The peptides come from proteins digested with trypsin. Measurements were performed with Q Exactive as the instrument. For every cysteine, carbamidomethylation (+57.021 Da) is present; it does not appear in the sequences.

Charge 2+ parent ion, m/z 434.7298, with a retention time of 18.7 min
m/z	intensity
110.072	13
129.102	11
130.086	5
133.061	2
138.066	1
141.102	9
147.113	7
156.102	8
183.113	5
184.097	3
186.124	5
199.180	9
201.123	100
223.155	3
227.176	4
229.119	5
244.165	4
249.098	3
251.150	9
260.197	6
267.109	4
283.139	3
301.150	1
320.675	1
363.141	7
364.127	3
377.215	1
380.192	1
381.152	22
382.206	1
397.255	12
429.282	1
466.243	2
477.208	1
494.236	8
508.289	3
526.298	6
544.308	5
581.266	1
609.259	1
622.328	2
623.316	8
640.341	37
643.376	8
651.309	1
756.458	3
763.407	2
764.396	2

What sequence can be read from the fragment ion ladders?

The precursor's neutral mass is 867.445 Da, given m/z 434.7298 and charge 2+.

With water plus a proton (19.018) as the starting point, the y ladder from the C-terminus reads:
y1 147.113: +128.095 = K
y2 260.197: +113.084 = L/I
y3 397.255: +137.058 = H
y4 526.298: +129.043 = E
y5 640.341: +114.043 = N
Delta (MH+ - last y): 228.11 = possibly D + L/I, or E + V, or M + P (order not shown)

b series read N-terminus first; origin at a proton (1.007):
b2 229.119: +228.112 = possibly D + L/I, or E + V, or M + P (order not shown)
b(n) 609.259: +380.140 = a gap of unknown composition
What remains between the final b ion and the whole peptide (MH+, less water)? 241.18 = possibly K + L/I (order not shown)

The steps fix <228.112>NEHLK, where a mass stands for residues that they leave open. L is written for L/I.

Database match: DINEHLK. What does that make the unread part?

DI accounts for the 228.112 gap (calc. 228.111).
Calculated mass 867.445 Da; observed 867.445 Da.

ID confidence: high, 99%
Identified fragments: 147.113 y1+ | 260.197 y2+ | 397.255 y3+ | 526.298 y4+ | 640.341 y5+ | 320.675 y5++ | 377.215 y6++ | 229.119 b2+ | 609.259 b5+ | 129.102 y1-H2O+ | 130.086 y1-NH3+ | 508.289 y4-H2O+ | 622.328 y5-H2O+ | 623.316 y5-NH3+ | 201.123 a2+ | 581.266 a5+ | 223.155 internal HL-CO | 249.098 internal EH-H2O | 251.150 internal HL | 267.109 internal EH | 363.141 internal NEH-H2O | 380.192 internal EHL | 381.152 internal NEH | 494.236 internal INEH | 110.072 H immonium